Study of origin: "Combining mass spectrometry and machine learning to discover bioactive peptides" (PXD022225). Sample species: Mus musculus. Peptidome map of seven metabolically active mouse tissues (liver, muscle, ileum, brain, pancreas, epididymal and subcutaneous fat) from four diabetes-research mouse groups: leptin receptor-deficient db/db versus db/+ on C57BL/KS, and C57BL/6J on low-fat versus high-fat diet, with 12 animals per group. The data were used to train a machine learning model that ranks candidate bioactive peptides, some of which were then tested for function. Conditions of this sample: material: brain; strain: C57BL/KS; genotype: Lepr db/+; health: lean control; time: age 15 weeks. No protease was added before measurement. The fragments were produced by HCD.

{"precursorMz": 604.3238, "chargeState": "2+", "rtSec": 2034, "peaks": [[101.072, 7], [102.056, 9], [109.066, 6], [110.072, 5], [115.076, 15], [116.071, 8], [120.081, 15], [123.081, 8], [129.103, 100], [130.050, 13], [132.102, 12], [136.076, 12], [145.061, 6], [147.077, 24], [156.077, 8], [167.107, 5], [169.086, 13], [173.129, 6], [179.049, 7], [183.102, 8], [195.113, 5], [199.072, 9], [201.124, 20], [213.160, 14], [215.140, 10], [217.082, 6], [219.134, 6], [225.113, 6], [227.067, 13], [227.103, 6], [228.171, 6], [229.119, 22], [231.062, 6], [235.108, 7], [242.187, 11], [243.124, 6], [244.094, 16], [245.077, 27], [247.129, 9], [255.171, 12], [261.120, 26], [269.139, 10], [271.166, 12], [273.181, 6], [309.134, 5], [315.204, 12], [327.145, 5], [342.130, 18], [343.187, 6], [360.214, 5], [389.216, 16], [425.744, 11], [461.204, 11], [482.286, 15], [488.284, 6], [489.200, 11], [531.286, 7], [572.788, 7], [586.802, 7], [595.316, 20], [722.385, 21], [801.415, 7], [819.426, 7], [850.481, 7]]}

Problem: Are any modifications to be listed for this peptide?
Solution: No, there is none to report.

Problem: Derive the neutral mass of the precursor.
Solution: Computed: 1206.633 Da. Method: (m/z − 1.00728) × 2.

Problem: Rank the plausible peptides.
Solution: EDLKSFVKNQ
Certainty: 99%
Other candidates: none in contention

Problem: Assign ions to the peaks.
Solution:
- 101.072: imm Q
- 102.056: a1+
- 120.081: imm F
- 130.050: y1-NH3+
- 147.077: y1+
- 217.082: a2+
- 227.067: b2-H2O+
- 244.094: y2-NH3+
- 245.077: b2+
- 261.120: y2+
- 389.216: y3+
- 425.744: y7++
- 482.286: y8++
- 488.284: y4+
- 531.286: b9++
- 595.316: precursor-H2O++
- 722.385: y6+
- 801.415: b7-H2O+
- 819.426: b7+
- 850.481: y7+